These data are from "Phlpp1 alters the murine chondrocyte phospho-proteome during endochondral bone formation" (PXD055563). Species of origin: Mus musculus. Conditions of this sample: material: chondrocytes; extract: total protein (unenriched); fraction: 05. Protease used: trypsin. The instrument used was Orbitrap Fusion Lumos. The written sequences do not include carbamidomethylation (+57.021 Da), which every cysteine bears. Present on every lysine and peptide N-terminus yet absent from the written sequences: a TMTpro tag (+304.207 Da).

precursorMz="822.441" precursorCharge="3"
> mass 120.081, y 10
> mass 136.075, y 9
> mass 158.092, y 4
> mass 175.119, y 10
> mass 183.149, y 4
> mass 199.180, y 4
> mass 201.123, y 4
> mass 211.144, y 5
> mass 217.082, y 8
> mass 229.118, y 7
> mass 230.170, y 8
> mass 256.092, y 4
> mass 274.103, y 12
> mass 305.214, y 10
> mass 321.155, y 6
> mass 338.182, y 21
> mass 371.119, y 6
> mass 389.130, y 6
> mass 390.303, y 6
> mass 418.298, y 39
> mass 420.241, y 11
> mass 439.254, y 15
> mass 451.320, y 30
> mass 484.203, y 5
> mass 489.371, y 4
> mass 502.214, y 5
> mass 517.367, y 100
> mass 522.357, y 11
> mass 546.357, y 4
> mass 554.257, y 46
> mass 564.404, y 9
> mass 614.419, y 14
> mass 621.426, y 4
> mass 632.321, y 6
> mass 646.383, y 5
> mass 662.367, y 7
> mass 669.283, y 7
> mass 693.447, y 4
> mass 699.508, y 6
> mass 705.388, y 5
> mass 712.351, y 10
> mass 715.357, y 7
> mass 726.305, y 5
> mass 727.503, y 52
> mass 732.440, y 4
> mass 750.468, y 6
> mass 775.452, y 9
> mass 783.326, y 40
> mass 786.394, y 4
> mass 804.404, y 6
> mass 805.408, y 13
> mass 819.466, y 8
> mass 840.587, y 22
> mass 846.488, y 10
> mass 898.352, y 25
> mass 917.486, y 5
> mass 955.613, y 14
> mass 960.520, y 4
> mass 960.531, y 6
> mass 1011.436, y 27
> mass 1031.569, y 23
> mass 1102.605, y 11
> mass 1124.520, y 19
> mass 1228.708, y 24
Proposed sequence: LVPLLDTGDIIIDGGN(+0.98)SEYR
Confidence in the match: confident
PTMs: deamidation on N16
Theoretical neutral mass: 2464.3022 Da
Share of listed intensity explained: 69%
Bonds covered: 16 of 19
Source protein: 6-phosphogluconate dehydrogenase, decarboxylating (Pgd, Q9DCD0)
Protein positions: 88-107
Residues whose order the peaks leave open: T7-D9, S17-E18
What each peak is:
> mass 120.081, y 10, id n/a
> mass 136.075, y 9, id Y immonium
> mass 158.092, y 4, id y1-NH3
> mass 175.119, y 10, id y1
> mass 183.149, y 4, id int PL-CO
> mass 199.180, y 4, id n/a
> mass 201.123, y 4, id int LD-CO
> mass 211.144, y 5, id int PL
> mass 217.082, y 8, id int DT
> mass 229.118, y 7, id int LD
> mass 230.170, y 8, id n/a
> mass 256.092, y 4, id int DTG-H2O
> mass 274.103, y 12, id int DTG
> mass 305.214, y 10, id intact tag
> mass 321.155, y 6, id y2-NH3
> mass 338.182, y 21, id y2
> mass 371.119, y 6, id n/a
> mass 389.130, y 6, id int DTGD
> mass 390.303, y 6, id a1
> mass 418.298, y 39, id b1
> mass 420.241, y 11, id n/a
> mass 439.254, y 15, id int PLLD
> mass 451.320, y 30, id n/a
> mass 484.203, y 5, id n/a
> mass 489.371, y 4, id a2
> mass 502.214, y 5, id n/a
> mass 517.367, y 100, id b2
> mass 522.357, y 11, id n/a
> mass 546.357, y 4, id n/a
> mass 554.257, y 46, id y4
> mass 564.404, y 9, id n/a
> mass 614.419, y 14, id b3
> mass 621.426, y 4, id n/a
> mass 632.321, y 6, id n/a
> mass 646.383, y 5, id n/a
> mass 662.367, y 7, id n/a
> mass 669.283, y 7, id y5
> mass 693.447, y 4, id n/a
> mass 699.508, y 6, id a4
> mass 705.388, y 5, id n/a
> mass 712.351, y 10, id n/a
> mass 715.357, y 7, id n/a
> mass 726.305, y 5, id y6
> mass 727.503, y 52, id b4
> mass 732.440, y 4, id n/a
> mass 750.468, y 6, id n/a
> mass 775.452, y 9, id n/a
> mass 783.326, y 40, id y7
> mass 786.394, y 4, id n/a
> mass 804.404, y 6, id n/a
> mass 805.408, y 13, id n/a
> mass 819.466, y 8, id n/a
> mass 840.587, y 22, id b5
> mass 846.488, y 10, id n/a
> mass 898.352, y 25, id y8
> mass 917.486, y 5, id n/a
> mass 955.613, y 14, id b6
> mass 960.520, y 4, id n/a
> mass 960.531, y 6, id n/a
> mass 1011.436, y 27, id y9
> mass 1031.569, y 23, id n/a
> mass 1102.605, y 11, id n/a
> mass 1124.520, y 19, id y10
> mass 1228.708, y 24, id b9